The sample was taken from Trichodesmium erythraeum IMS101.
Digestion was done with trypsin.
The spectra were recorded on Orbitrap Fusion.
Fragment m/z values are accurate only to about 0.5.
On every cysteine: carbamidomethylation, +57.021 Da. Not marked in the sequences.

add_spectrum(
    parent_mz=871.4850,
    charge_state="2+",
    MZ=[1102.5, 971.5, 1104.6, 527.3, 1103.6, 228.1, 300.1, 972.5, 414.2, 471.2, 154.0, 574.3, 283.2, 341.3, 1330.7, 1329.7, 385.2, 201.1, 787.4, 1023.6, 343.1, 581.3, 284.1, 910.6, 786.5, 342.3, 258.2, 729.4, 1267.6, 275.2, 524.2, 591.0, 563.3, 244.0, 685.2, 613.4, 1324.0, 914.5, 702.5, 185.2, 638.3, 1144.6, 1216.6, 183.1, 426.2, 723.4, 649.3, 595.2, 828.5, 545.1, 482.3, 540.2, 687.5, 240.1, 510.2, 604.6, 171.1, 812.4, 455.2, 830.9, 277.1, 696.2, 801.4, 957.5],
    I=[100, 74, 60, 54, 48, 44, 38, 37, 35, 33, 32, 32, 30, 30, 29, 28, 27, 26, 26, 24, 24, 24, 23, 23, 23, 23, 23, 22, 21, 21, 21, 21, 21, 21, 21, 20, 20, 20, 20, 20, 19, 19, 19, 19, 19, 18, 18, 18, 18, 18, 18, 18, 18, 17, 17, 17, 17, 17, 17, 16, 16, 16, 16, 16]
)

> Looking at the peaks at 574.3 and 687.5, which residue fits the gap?
The residue mass of leucine or isoleucine (L/I) is 113.1, which matches the gap of 113.2.

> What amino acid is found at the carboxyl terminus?
Residue: arginine (R).

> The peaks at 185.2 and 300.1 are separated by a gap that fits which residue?
Observed difference: 114.9. Matching residue: aspartate (D). Residue mass: 115.0.

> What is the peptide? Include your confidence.
  LADINIMGQVLSALGAR - very strong, 99%

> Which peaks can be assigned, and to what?
185.2 = b2; 228.1 = y2-18; 300.1 = b3; 385.2 = a4; 510.2 = b5-17; 527.3 = b5; 574.3 = y6; 687.5 = y7; 786.5 = y8; 828.5 = b8; 914.5 = y9; 971.5 = y10; 972.5 = y10 M+1; 1102.5 = y11; 1103.6 = y11 M+1; 1329.7 = y13; 1330.7 = y13 M+1

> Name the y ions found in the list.
y6, y7, y8, y9, y10, y11 and y13.

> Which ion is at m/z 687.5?
m/z 687.5 is labelled y7, which refers to the last 7 residues (LSALGAR), charge 1+.

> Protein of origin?
UDP-N-acetylglucosamine 1-carboxyvinyltransferase (murA, Q10ZM1), residues 75 to 91.

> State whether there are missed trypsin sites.
No.